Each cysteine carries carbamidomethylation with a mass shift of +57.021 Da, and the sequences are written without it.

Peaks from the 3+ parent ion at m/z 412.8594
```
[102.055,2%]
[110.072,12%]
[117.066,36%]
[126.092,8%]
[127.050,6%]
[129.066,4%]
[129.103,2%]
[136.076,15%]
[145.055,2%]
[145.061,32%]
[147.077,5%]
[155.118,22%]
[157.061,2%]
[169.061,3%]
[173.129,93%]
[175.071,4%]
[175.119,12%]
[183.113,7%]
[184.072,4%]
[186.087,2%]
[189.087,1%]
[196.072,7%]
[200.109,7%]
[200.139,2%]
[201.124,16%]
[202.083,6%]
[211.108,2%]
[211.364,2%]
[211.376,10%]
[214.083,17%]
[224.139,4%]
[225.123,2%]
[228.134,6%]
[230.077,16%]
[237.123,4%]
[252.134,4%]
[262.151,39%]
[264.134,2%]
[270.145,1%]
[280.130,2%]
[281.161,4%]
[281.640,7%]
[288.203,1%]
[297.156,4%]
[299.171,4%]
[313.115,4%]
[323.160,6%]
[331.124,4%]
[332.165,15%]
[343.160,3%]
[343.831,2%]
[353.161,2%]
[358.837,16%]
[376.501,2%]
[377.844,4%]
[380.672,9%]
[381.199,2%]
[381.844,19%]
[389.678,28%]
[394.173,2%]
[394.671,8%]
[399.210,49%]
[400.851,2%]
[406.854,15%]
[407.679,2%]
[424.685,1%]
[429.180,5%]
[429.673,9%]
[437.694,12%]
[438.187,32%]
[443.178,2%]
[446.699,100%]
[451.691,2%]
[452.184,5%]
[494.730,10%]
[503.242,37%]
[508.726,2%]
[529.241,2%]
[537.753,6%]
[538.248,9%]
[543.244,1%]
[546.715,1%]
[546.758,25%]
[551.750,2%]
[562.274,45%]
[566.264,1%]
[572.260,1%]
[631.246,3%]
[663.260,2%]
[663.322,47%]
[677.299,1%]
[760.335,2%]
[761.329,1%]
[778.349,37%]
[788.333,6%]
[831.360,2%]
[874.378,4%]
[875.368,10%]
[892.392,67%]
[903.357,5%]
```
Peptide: GSSLNDTYHSR, 99%
Mods: none
Elemental formula: C50H77N17O20
Calculated monoisotopic mass: 1235.5531 Da
Mass error: +2.7 ppm
Share of listed intensity explained: 81%
Protein match: E3 ubiquitin-protein ligase MARCHF7 (MARCHF7, Q9H992)
Organism: Homo sapiens
Observed mass: 1235.556 Da
Order not shown by the fragments: G1-S2
Ion assignments: 110.072 = immonium H, 117.066 = a2, 127.050 = b2-H2O, 136.076 = immonium Y, 145.061 = b2, 147.077 = int SS-CO, 157.061 = int SS-H2O, 173.129 = int SL-CO, 175.071 = int SS, 175.119 = y1, 183.113 = int SL-H2O, 200.109 = y3++, 200.139 = int LN-CO, 201.124 = int SL, 202.083 = int ND-CO, 214.083 = b3-H2O, 228.134 = int LN, 230.077 = int ND, 262.151 = y2, 281.640 = y4++, 313.115 = int NDT-H2O, 323.160 = y5-H2O++, 331.124 = int NDT, 332.165 = y5++, 343.160 = int LND, 380.672 = y6-H2O++, 381.199 = y3-H2O, 389.678 = y6++, 399.210 = y3, 406.854 = p-H2O+++, 437.694 = y7-H2O++, 438.187 = y7-NH3++, 446.699 = y7++, 494.730 = y8-NH3++, 503.242 = y8++, 537.753 = y9-H2O++, 538.248 = y9-NH3++, 546.758 = y9++, 562.274 = y4, 663.322 = y5, 760.335 = y6-H2O, 761.329 = y6-NH3, 778.349 = y6, 874.378 = y7-H2O, 875.368 = y7-NH3, 892.392 = y7

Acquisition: Material from Homo sapiens was analysed. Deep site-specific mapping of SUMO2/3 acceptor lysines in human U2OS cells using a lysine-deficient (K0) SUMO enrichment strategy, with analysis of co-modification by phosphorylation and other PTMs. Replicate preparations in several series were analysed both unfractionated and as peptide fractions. Experimental condition: strain: U2OS; material: cells; method: Q Exactive HF. The protein sample was treated with trypsin for digestion. Acquired with HCD fragmentation.